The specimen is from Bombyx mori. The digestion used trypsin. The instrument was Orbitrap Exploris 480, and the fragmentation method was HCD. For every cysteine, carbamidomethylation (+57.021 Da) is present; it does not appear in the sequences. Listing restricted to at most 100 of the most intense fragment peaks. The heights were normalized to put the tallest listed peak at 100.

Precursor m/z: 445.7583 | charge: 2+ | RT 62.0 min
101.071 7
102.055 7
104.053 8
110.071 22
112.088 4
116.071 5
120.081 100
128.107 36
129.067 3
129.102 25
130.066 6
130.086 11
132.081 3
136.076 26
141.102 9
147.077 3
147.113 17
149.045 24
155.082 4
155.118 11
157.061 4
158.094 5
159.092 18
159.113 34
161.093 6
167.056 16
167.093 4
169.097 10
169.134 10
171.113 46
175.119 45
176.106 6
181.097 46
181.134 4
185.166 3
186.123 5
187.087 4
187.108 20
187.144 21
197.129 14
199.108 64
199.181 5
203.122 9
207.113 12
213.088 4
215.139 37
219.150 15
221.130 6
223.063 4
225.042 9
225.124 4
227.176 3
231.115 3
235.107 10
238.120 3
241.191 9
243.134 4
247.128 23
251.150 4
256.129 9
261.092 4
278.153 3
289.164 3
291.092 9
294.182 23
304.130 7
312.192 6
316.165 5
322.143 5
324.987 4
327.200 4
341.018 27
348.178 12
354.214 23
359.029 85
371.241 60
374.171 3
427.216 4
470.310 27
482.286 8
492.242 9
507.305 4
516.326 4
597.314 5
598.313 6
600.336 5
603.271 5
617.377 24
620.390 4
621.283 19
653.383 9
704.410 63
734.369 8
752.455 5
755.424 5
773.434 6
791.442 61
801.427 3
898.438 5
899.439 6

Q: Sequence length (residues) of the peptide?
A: Peptide length = 8 residues.

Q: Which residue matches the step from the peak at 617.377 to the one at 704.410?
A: Between the peaks lies a gap of 87.033, matching serine (S), for which the residue mass is 87.032.

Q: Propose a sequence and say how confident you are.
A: {"VSSFVPVR": "near certain, 99%"}

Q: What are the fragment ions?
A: 112.088 imm. R-NH3, 120.081 imm. F, 158.094 y1-NH3, 159.113 a2, 169.097 b2-H2O, 175.119 y1, 187.108 b2, 256.129 b3-H2O, 304.130 int SSF-H2O, 322.143 int SSF, 354.214 y3-NH3, 371.241 y3, 470.310 y4, 617.377 y5, 704.410 y6, 773.434 y7-H2O, 791.442 y7

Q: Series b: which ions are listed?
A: b2.

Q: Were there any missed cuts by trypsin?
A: Zero.

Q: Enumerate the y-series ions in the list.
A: y1, y3, y4, y5, y6 and y7.

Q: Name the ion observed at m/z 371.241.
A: It is y3 at m/z 371.241: the last 3 residues (PVR), charge 1+.